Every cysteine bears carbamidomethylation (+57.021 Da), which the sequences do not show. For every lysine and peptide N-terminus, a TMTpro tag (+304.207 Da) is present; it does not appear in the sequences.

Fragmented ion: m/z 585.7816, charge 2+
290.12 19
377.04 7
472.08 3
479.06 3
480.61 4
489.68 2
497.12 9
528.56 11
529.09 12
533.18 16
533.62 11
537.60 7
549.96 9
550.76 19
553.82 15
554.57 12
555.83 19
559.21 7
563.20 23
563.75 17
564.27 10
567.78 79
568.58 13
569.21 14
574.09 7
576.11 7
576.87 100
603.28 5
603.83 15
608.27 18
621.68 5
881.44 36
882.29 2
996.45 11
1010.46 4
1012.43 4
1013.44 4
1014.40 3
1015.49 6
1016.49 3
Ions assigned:
290.12  y(2)
563.20  y(5)
576.87  precursor-H2O 2+
608.27  b(3)
881.44  b(6)
882.29  b(6) 13C
996.45  b(7)
Likeliest peptide: TSDASDDR (fairly confident)
Precursor error: +0.1 ppm
Intensity explained: 37%
Backbone bonds with an ion: 3 of 7
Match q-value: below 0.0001
Protein: Fumarate hydratase class II (fumC, A0A291QF94)
Location: 2-9
Measured neutral mass: 1169.549 Da
Stretches of unproven order: T1-D3, A4-D6

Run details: The material is from Streptomyces formicae. Experimental condition: material: whole-cell biomass; medium: SFM agar; time: 5 days growth. Proteins were cut into peptides with trypsin. Instrument: Orbitrap Eclipse, CID. Fragment masses are of low resolution, good to about 0.5 m/z.